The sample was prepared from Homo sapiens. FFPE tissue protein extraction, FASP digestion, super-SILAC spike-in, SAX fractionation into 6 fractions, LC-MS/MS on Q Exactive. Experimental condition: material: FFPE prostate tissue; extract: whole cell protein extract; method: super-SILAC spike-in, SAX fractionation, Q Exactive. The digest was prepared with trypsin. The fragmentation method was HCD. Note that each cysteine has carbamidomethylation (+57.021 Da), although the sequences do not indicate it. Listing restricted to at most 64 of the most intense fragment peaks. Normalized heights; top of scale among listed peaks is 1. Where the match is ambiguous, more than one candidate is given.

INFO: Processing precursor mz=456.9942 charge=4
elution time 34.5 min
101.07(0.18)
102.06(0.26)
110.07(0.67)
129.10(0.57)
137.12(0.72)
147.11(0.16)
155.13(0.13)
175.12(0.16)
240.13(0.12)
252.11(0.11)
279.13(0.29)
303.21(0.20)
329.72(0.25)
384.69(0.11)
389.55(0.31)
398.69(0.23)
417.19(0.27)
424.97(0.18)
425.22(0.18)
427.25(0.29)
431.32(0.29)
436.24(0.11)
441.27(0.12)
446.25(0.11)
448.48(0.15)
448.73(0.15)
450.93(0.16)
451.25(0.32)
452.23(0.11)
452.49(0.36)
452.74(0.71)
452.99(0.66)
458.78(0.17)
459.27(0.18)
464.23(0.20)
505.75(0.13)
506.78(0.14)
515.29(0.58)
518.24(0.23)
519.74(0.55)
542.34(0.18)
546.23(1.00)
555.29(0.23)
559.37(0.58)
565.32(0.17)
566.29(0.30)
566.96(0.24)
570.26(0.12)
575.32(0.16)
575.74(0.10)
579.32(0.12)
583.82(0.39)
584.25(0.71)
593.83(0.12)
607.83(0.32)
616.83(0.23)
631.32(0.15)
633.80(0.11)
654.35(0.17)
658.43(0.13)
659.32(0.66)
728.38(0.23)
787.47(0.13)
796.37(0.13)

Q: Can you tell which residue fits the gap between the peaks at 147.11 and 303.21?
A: The spacing comes out at 156.10. That corresponds to arginine (R), residue mass 156.10.

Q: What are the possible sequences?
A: RMEELHNQEVQKRK [99%]

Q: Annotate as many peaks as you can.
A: {"101.07": "imm Q", "102.06": "imm E", "110.07": "imm H", "129.10": "y1-H2O", "147.11": "y1", "252.11": "internal HN", "303.21": "y2", "329.72": "y5 2+", "389.55": "y9 3+", "398.69": "b6 2+", "417.19": "b3", "427.25": "y10 3+", "431.32": "y3", "452.49": "p-H2O 4+", "452.74": "p-NH3 4+", "452.99": "p-NH3 4+ iso1", "506.78": "y8-NH3 2+", "515.29": "y8 2+", "518.24": "a4", "519.74": "b8 2+", "542.34": "y4-NH3", "546.23": "b4", "559.37": "y4", "575.74": "b9-NH3 2+", "583.82": "y9 2+", "631.32": "a5", "633.80": "b10 2+", "658.43": "y5", "659.32": "b5", "787.47": "y6", "796.37": "b6"}

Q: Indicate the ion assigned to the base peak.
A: Assignment for m/z 546.23: b4, i.e. the first 4 residues (RMEE), charge 1+.

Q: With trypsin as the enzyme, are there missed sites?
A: Missed cleavage count: 3; located after R1, K12 and R13.